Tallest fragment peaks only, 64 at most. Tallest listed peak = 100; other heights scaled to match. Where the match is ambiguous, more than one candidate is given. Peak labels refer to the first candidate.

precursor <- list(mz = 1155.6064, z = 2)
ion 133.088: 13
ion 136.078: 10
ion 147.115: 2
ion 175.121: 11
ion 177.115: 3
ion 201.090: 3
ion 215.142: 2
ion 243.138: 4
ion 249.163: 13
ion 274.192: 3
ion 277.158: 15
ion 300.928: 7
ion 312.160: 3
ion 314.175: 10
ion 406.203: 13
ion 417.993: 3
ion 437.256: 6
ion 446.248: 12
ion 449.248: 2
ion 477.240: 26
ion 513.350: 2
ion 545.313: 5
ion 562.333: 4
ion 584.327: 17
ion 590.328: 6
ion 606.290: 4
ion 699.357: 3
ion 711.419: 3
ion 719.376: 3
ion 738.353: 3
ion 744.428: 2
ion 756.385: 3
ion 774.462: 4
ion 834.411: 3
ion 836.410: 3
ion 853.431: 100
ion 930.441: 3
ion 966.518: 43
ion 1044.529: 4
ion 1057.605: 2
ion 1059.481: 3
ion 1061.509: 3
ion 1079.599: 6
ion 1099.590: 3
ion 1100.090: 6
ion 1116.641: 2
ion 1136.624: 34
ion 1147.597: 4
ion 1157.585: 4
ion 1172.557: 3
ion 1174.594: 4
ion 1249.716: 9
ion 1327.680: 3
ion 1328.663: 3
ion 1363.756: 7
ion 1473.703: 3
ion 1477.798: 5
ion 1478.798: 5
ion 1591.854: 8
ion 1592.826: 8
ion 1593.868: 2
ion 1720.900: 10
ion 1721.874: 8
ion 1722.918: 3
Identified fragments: 136.078 = imm(Y) | 175.121 = y1 | 201.090 = internal-EA | 215.142 = internal-LE-CO | 243.138 = internal-LE | 249.163 = a2 | 274.192 = y2 | 277.158 = b2 | 314.175 = internal-LEA | 406.203 = b3 | 437.256 = y3 | 449.248 = a4 | 477.240 = b4 | 562.333 = a5 | 584.327 = y4 | 590.328 = b5 | 699.357 = y5 | 719.376 = b6 | 756.385 = y6 | 836.410 = y7-NH3 | 853.431 = y7 | 930.441 = b8-NH3 | 966.518 = y8 | 1061.509 = b9 | 1079.599 = y9 | 1136.624 = y10 | 1174.594 = b10 | 1249.716 = y11 | 1327.680 = b12-NH3 | 1363.756 = y12 | 1477.798 = y13 | 1478.798 = y13 13C | 1591.854 = y14 | 1720.900 = y15
Hits:
1. YLEAIENNNLGILPGDFYVR, 99%
Modified residues: none | Theoretical neutral mass: 2309.1692 Da | Precursor mass error: +12.6 ppm | Cleavages seen: 18 of 19 | Neutral mass: 2309.198 Da

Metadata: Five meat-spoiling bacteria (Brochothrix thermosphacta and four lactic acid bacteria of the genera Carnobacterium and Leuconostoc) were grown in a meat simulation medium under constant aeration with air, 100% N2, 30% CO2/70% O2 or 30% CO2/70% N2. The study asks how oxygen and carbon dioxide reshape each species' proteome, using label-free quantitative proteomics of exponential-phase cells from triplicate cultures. Recorded for this sample: material: bacterial cells; medium: meat simulation medium; time: exponential growth phase. The digest was prepared with trypsin. Data were collected with HCD fragmentation on Q Exactive HF-X.